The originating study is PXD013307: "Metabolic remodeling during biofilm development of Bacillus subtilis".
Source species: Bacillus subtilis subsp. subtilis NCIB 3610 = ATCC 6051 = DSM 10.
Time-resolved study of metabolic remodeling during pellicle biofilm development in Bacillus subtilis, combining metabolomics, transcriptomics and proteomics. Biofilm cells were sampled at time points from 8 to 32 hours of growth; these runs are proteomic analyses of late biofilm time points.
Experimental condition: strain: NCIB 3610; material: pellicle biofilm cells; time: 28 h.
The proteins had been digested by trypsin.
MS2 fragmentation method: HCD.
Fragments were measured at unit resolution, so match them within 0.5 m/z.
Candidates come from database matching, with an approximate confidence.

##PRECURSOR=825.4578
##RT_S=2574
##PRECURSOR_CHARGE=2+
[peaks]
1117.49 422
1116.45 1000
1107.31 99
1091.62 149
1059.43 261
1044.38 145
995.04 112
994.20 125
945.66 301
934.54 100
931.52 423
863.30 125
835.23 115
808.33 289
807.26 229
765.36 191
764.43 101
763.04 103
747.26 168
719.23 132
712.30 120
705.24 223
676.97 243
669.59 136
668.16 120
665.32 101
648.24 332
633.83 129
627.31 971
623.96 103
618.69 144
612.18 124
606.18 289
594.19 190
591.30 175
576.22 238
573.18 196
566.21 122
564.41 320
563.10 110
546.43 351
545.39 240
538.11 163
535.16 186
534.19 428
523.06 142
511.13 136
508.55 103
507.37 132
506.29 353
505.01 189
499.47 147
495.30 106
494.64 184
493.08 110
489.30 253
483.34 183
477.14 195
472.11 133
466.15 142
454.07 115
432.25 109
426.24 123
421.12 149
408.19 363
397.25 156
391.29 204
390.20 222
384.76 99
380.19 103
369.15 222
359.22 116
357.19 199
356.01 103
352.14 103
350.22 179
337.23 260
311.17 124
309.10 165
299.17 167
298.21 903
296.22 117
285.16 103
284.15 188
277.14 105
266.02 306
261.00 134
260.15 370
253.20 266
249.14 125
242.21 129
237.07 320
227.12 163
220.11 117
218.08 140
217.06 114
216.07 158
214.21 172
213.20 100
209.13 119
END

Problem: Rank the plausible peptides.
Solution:
1) LAIVHGGGPEITNMLK (good, 95%)

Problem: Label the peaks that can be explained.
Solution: 260.15 (y2); 606.18 (y5); 719.23 (y6); 1059.43 (y10); 1116.45 (y11); 627.31 (y12^2); 298.21 (b3); 397.25 (b4); 534.19 (b5); 591.30 (b6); 648.24 (b7); 705.24 (b8); 931.52 (b10); 369.15 (a4); 573.18 (b6-H2O or b12^2); 535.16 (b5 iso1); 1117.49 (y11 iso1)

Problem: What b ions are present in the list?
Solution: b3, b4, b5, b6, b7, b8 and b10.

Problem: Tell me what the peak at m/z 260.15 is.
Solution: At m/z 260.15: y2, corresponding to the last 2 residues (LK), charge 1+.

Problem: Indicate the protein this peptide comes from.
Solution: Acetylglutamate kinase (argB, P68729), residues 35 to 50.